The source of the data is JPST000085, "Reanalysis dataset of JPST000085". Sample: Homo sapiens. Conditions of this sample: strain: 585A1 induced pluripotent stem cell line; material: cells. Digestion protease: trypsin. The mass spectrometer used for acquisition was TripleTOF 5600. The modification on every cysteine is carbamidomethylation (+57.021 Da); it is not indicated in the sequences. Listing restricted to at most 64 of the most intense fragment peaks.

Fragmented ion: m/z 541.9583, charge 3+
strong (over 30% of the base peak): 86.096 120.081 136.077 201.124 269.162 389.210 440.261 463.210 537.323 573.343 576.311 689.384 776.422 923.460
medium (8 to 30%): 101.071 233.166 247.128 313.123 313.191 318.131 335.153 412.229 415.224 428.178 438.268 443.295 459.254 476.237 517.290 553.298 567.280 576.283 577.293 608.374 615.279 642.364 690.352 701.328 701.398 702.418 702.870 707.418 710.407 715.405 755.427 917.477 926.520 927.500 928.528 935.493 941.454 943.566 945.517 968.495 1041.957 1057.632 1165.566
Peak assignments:
- 335.153: y2 +CR
- 463.210: y3 +Q
- 576.283: y4 +I
- 689.384: y5 +L
- 776.422: y6 +S
- 923.460: y7 +F
- 313.191: b3 +IAQ
- 573.343: b5 +FL
- 701.398: b6 +Q
- 935.493: b8 +FS
- 318.131: y2-NH3
- 917.477: b8-H2O
- 86.096: imm(L/I)
- 101.071: imm(Q)
- 120.081: imm(F)
Interpretation: IAQFLQFSLIQCR
How sure: firm
Mods: only the fixed ones | Molecular formula: C74H118N20O19S | Monoisotopic mass: 1622.8603 Da | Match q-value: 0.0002 | Protein: Protein TASOR (TASOR, Q9UK61) | Species: Homo sapiens | Neutral mass: 1622.853 Da | Order taken from the database: I1-Q3, F4-L5, C12-R13